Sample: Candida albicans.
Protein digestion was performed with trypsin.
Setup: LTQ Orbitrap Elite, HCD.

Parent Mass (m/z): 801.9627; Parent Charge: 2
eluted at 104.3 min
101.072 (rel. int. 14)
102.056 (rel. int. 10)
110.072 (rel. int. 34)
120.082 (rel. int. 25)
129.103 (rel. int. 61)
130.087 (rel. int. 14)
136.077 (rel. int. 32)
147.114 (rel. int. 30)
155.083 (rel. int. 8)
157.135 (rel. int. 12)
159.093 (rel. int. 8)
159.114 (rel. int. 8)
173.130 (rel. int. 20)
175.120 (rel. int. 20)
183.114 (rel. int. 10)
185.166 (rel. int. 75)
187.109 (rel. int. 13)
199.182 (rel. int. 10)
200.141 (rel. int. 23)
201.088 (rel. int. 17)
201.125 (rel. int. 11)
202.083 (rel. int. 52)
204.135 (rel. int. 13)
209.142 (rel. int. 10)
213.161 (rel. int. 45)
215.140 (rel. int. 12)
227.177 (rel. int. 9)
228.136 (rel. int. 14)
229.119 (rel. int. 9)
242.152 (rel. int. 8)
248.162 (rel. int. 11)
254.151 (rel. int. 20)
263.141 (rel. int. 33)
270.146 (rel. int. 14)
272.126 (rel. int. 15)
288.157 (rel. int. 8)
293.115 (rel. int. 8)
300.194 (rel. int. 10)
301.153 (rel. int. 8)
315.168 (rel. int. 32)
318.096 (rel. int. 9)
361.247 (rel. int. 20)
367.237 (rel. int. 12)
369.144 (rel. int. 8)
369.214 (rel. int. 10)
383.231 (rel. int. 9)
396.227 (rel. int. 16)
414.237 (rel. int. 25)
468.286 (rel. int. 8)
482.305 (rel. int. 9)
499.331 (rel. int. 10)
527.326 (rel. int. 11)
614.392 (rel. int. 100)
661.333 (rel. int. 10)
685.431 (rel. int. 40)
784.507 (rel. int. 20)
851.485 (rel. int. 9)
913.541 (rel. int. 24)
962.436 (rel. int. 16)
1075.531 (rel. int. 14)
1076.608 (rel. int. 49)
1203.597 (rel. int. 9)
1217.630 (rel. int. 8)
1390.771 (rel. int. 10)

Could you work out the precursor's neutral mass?
1601.911 Da. Working: subtract the proton mass 1.00728 from the m/z, then multiply by 2.

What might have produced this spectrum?
LVSNIYEVAPGVLTK, probability 99%

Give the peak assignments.
614.392 -> y6, 185.166 -> a2, 129.103 -> y1-H2O, 202.083 -> internal-SN, 1076.608 -> y10, 213.161 -> b2, 685.431 -> y7, 136.077 -> imm. Y, 315.168 -> internal-SNI, 147.114 -> y1, 414.237 -> b4, 913.541 -> y9, 200.141 -> internal-NI-CO, 254.151 -> internal-PGV, 361.247 -> y3, 396.227 -> b4-H2O, 130.087 -> y1-NH3, 228.136 -> internal-NI, 187.109 -> internal-VS, 215.140 -> internal-LT, 367.237 -> internal-PGVL, 248.162 -> y2, 527.326 -> b5, 201.125 -> internal-EV-CO, 102.056 -> imm. E, 300.194 -> b3, 499.331 -> y5-H2O, 1390.771 -> y13, 229.119 -> internal-EV, 155.083 -> internal-PG, 301.153 -> internal-VSN, 293.115 -> internal-YE, 468.286 -> internal-PGVLT, 159.114 -> internal-VS-CO